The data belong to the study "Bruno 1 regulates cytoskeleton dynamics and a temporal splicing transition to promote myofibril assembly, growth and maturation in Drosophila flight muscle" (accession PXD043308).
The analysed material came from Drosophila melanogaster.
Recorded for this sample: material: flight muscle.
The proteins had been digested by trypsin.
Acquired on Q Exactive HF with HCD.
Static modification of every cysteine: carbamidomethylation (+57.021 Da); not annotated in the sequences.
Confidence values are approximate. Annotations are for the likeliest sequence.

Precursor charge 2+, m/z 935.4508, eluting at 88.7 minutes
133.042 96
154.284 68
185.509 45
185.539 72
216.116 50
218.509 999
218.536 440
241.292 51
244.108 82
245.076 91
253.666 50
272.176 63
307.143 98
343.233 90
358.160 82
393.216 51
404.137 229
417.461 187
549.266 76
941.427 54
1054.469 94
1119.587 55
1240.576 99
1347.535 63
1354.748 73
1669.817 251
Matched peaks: imm. C(cam) = 133.042; a2 = 216.116; b2 = 244.108; y2 = 307.143; b3 = 404.137; y4 = 549.266; y8 = 1054.469; y10 = 1240.576
Sequence: GWCLLSVIDNYLECK
Confidence in the match: 90%
Competing matches: nothing close
Chemical formula: C83H128N20O25S2; Calculated mass: 1868.8801 Da; Precursor mass error: +3.7 ppm; Explained intensity: 23%; Cleavages seen: 6 of 14; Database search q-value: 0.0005; From protein: THUMP domain-containing protein 1 homolog (CG15014, Q9VZD8); Protein positions: 252-266; Precursor neutral mass: 1868.887 Da; Residues the ladder does not order: G1-W2, S6-V7, I8-Y11, L12-E13, C14-K15